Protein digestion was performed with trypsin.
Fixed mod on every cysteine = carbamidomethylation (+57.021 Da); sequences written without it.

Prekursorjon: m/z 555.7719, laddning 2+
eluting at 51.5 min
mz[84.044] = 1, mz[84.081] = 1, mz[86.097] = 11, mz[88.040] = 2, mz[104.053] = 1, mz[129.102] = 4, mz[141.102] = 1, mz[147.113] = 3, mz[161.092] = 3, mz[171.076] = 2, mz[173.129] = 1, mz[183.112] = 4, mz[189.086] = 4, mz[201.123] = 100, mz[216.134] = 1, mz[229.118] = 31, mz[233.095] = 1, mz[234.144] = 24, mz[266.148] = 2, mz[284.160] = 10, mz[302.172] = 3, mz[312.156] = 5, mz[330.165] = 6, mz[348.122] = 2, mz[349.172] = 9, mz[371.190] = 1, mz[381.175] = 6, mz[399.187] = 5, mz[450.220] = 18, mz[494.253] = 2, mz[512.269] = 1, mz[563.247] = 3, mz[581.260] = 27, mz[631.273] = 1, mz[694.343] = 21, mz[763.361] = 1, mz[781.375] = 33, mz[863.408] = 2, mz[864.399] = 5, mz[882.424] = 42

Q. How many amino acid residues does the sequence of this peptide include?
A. The peptide is 10 residues long.

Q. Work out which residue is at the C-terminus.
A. K, lysine.

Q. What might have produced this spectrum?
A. DLTSLMTDSK
Assignment confidence: near certain

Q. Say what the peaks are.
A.
84.08 → imm(K-NH3)
86.10 → imm(L/I)
88.04 → a1
104.05 → imm(M)
129.10 → y1-H2O
147.11 → y1
161.09 → int TS-CO
171.08 → int TS-H2O
189.09 → int TS
201.12 → a2
216.13 → y2-H2O
229.12 → b2
233.10 → int MT
234.14 → y2
302.17 → a3
312.16 → b3-H2O
330.17 → b3
348.12 → int MTD
349.17 → y3
399.19 → b4-H2O
450.22 → y4
512.27 → b5-H2O
563.25 → y5-H2O
581.26 → y5
694.34 → y6
763.36 → y7-H2O
781.38 → y7
882.42 → y8

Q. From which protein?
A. Catalase-peroxidase (katG, A0A8S8ZXI8), residues 62 to 71.

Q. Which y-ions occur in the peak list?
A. y1, y2, y3, y4, y5, y6, y7 and y8.

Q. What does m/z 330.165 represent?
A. That peak, m/z 330.165, is b3: the first 3 residues (DLT), charge 1+.